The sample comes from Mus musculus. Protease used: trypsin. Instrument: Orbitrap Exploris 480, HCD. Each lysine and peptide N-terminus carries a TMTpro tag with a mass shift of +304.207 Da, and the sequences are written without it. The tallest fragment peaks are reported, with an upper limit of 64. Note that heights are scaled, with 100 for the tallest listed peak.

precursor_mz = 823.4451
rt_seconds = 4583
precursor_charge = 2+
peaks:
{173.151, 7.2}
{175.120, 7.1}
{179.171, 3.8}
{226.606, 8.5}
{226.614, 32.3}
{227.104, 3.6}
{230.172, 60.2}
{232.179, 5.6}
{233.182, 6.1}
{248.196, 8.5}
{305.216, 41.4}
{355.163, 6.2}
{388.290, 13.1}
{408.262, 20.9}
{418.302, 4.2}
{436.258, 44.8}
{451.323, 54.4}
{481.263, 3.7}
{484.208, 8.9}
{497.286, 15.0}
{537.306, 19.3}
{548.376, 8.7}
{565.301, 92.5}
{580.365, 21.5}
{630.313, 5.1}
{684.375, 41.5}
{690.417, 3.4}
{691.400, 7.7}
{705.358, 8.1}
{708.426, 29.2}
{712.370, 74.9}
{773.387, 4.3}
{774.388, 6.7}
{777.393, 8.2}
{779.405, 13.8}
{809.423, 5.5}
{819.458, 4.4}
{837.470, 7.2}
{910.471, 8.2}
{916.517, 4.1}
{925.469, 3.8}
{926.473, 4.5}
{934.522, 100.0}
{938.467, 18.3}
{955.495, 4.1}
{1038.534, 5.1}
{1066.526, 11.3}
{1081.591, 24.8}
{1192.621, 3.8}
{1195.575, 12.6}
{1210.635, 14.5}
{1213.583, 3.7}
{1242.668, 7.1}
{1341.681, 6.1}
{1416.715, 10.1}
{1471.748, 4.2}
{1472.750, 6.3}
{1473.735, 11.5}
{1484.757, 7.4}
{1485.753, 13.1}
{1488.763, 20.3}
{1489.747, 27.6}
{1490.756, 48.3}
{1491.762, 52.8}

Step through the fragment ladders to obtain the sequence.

Precursor neutral mass is 1644.876 Da (m/z 823.4451, charge state 2+).

The y-ion series, read from the C-terminus, with a start of 19.018 (water plus a proton):
y1 451.323: +432.305 = K(+304.21)
y2 580.365: +129.042 = E
y3 708.426: +128.061 = Q
y4 837.470: +129.044 = E
y5 934.522: +97.052 = P
y6 1081.591: +147.069 = F
y7 1210.635: +129.044 = E
From: last y ion; to: whole peptide (MH+); difference: 435.25 = M with the terminal +304.21

We read the b series from the N-terminus, starting from a proton (1.007):
b1 436.258: +435.251 = M with the terminal +304.21
b2 565.301: +129.043 = E
b3 712.370: +147.069 = F
b4 809.423: +97.053 = P
b5 938.467: +129.044 = E
b6 1066.526: +128.059 = Q
b7 1195.575: +129.049 = E
Gap between the last b ion and the whole peptide (MH+, less water): 432.30 = K(+304.21)

The peptide MEFPEQEK is the match, with a theoretical mass of 1644.868 Da.

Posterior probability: 99%
Ions assigned:
451.323	y1
580.365	y2
708.426	y3
837.470	y4
934.522	y5
1081.591	y6
1210.635	y7
436.258	b1
565.301	b2
712.370	b3
809.423	b4
938.467	b5
1066.526	b6
1195.575	b7
690.417	y3-H2O
691.400	y3-NH3
819.458	y4-H2O
916.517	y5-H2O
1192.621	y7-H2O
408.262	a1
537.306	a2
684.375	a3
910.471	a5
1038.534	a6
227.104	int(PE)
355.163	int(PEQ)
484.208	int(PEQE)
305.216	whole tag